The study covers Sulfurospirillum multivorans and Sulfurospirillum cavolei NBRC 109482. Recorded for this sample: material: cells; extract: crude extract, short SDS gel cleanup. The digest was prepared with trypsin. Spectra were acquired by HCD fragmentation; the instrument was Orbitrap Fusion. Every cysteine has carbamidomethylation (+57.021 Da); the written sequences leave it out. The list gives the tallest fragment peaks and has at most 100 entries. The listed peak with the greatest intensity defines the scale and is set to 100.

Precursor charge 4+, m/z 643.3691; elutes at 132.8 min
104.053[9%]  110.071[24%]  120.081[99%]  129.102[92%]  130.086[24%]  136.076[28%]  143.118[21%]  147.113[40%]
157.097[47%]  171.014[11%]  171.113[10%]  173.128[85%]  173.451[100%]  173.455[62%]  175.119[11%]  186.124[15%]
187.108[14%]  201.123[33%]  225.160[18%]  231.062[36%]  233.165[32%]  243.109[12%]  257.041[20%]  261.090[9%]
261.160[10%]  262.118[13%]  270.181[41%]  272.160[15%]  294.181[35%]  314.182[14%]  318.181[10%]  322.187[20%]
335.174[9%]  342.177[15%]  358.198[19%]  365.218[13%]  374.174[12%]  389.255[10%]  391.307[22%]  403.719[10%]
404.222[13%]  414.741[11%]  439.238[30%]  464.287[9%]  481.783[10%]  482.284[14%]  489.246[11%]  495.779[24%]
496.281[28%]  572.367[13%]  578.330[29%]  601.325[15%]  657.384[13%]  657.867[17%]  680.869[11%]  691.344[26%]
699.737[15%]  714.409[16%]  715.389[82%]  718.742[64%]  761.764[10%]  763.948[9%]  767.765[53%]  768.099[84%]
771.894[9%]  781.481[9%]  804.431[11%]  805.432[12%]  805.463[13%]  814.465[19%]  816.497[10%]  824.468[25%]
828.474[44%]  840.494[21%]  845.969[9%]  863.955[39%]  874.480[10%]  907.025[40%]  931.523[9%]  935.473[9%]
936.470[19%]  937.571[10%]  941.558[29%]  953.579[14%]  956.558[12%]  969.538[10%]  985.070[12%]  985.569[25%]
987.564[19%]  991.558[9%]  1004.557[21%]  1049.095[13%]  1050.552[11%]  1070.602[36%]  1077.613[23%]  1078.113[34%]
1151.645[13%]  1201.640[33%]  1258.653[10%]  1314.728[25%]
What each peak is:
y1+ +K: 147.113
y2+ +F: 294.181
y3+ +A: 365.218
y4+ +V: 464.287
y5+ +N: 578.330
y6+ +H: 715.389
y6++: 358.198
y7+ +I: 828.474
y7++: 414.741
y8+ +L: 941.558
y9+ +E: 1070.602
y10+ +M: 1201.640
y10++: 601.325
y11+ +I: 1314.728
y11++: 657.867
y12++ +I: 714.409
y13++ +V: 763.948
y14++ +T: 814.465
y16++ +GK: 907.025
y17++ +V: 956.558
y18++ +G: 985.070
y20++ +GA: 1049.095
y20+++: 699.737
y21++ +G: 1077.613
y21+++: 718.742
y22+++ +F: 767.765
y23+++ +L: 805.463
y24+++ +G: 824.468
b2+ +VG: 157.097
b3+ +L: 270.181
y1-NH3+: 130.086
a2+: 129.102
int(GL-CO): 143.118
int(GL): 171.113
int(GK): 186.124
int(LF-CO): 233.165
int(GGAG): 243.109
int(ME): 261.090
int(LF): 261.160
int(FGG): 262.118
int(GLF): 318.181
int(IME): 374.174
immonium M: 104.053
immonium H: 110.071
immonium F: 120.081
y22+++ isotope: 768.099
y18++ isotope: 985.569
y21++ isotope: 1078.113
Top candidate: VGLFGGAGVGKTVIIMELIHNVAFK (99%)
PTMs: none; Monoisotopic mass: 2569.4454 Da; Precursor mass error: +0.7 ppm; Explained intensity: 57%; Cleavages seen: 22 of 24; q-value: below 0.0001; Protein: ATP synthase subunit beta (atpD, A0AA86AK08); Protein's organism: Sulfurospirillum multivorans
Apparently also in the isolation window: SIALHFHALMIAEGVGMK (3+, m/z 642.34): b2+ 201.123, b3+ 272.160, y3+ 335.174, y7+ 691.344, y8+ 804.431, y9+ 935.473